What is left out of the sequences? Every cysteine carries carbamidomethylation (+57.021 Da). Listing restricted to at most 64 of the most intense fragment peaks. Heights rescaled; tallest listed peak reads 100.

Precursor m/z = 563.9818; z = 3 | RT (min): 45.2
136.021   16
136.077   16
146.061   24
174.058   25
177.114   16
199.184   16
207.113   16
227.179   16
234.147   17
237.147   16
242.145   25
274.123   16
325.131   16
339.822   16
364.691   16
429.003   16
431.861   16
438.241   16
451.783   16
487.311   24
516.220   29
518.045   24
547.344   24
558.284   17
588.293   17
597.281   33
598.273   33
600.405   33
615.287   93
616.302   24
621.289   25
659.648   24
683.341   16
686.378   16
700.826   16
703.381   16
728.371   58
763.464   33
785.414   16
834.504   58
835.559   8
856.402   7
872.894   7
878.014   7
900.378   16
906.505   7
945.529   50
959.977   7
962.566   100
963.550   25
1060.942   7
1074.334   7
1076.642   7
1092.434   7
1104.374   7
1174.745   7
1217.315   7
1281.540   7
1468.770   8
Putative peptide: SWQNVIQAYLNIIK
Posterior probability: 99%
Elemental formula: C79H124N20O21
Theoretical neutral mass: 1688.9250 Da
Matched intensity: 41%
Backbone bonds with an ion: 7 of 13
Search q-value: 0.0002
Peak identities: y5+ at 600.405; y6+ at 763.464; y7+ at 834.504; y8+ at 962.566; b2+ at 274.123; b4+ at 516.220; b5+ at 615.287; b6+ at 728.371; y8-NH3+ at 945.529; b5-H2O+ at 597.281; Imm-Y at 136.077

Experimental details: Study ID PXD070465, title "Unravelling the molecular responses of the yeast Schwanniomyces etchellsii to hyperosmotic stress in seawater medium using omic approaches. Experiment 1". Sample details: organism: Schwanniomyces etchellsii; strain: CECT 11406; material: yeast cells. The proteins were cleaved with trypsin. Acquisition was done on TripleTOF 6600+.